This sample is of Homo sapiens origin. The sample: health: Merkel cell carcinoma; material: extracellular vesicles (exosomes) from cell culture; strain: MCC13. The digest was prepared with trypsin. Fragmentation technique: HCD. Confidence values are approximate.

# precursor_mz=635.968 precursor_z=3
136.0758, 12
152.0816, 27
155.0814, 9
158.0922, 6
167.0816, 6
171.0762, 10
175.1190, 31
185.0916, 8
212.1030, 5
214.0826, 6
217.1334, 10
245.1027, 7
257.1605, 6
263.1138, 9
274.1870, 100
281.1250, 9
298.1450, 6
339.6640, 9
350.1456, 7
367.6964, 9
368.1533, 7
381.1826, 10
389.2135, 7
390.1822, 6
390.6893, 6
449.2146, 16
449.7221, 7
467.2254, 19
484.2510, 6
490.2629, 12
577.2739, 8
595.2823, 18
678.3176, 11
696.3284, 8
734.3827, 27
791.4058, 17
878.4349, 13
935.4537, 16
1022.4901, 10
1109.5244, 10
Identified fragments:
ion	m/z
y1+	175.1190
y2+	274.1870
y3+	389.2135
y4+	490.2629
y6+	734.3827
y6++	367.6964
y7+	791.4058
y8+	878.4349
y9+	935.4537
y10+	1022.4901
y11+	1109.5244
b2+	281.1250
b3+	368.1533
b4+	467.2254
b5+	595.2823
b5++	298.1450
b6+	696.3284
y1-NH3+	158.0922
y2-NH3+	257.1605
b2-H2O+	263.1138
b3-H2O+	350.1456
b4-H2O+	449.2146
b5-H2O+	577.2739
b6-H2O+	678.3176
b6-H2O++	339.6640
b7-H2O++	390.1822
a1+	152.0816
internal GP	155.0814
Peptide candidates:
1. (+42.01)-HTSVQTTSSGSGPFTDVR, probability 99%
Formula: C79H124N24O31 | Monoisotopic mass: 1904.8864 Da | Bond coverage: 15 of 17 | Organism: Homo sapiens | Order not fixed by the main ion series: H1-T2, P13-F14